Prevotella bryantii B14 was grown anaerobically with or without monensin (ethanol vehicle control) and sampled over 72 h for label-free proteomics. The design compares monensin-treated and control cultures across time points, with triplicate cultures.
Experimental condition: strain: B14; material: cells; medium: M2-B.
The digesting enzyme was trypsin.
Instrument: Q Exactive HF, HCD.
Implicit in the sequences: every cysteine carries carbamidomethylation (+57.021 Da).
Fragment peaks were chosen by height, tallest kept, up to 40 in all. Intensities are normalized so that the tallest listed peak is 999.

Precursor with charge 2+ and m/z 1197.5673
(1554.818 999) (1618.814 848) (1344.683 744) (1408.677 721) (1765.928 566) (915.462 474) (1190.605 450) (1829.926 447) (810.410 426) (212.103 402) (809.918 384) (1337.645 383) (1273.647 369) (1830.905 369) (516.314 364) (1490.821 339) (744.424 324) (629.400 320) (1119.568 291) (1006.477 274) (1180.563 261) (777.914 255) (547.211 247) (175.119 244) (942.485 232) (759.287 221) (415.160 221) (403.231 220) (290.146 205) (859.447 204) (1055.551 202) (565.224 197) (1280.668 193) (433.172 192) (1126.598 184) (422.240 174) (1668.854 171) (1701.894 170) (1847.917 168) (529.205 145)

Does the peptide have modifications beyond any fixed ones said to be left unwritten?
Yes, oxidation on M11 and oxidation on M14.

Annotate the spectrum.
175.119 y1 +R | 290.146 y2 +D | 403.231 y3 +L | 516.314 y4 +L | 629.400 y5 +I | 744.424 y6 +D | 859.447 y7 +D | 1006.477 y8 +M[Oxidation] | 1119.568 y9 +L | 1190.605 y10 +A | 1337.645 y11 +M[Oxidation] | 1408.677 y12 +A | 1618.814 y14 +PI | 809.918 y14++ | 1829.926 y16 +PN | 915.462 y16++ | 565.224 b5 | 942.485 y8-CH4SO | 1273.647 y11-CH4SO | 1344.683 y12-CH4SO | 1554.818 y14-CH4SO | 777.914 y14-CH4SO++ | 1668.854 y15-CH4SO | 433.172 b4-H2O | 547.211 b5-H2O | 759.287 b7-NH3 | 212.103 int(NP) | 422.240 int(PNPI)

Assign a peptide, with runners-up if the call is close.
EGYTNPNPIAM[Oxidation]ALM[Oxidation]DDILLDR (almost certain, 99%)

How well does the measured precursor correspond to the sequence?
-1.8 ppm, based on a calculated m/z of 1197.5694.

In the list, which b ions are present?
b5.